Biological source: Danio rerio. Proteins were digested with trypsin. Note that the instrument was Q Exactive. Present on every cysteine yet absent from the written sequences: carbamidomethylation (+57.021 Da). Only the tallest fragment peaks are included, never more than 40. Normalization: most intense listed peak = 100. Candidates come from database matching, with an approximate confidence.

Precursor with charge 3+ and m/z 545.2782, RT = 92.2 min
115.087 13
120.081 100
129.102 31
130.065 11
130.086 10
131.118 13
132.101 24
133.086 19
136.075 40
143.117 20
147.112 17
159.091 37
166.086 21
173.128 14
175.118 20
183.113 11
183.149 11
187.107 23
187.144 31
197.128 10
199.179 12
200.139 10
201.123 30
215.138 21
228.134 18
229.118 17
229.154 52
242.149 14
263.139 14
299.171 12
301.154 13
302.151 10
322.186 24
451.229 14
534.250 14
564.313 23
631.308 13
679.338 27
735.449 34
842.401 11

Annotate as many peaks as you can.
* 175.12 = y1 +R
* 322.19 = y2 +F
* 451.23 = y3 +E
* 564.31 = y4 +L
* 679.34 = y5 +D
* 534.25 = b4
* 631.31 = b5 +P
* 842.40 = b7 +PN
* 120.08 = immonium F

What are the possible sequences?
  KEFEPPNLDLEFR [99%]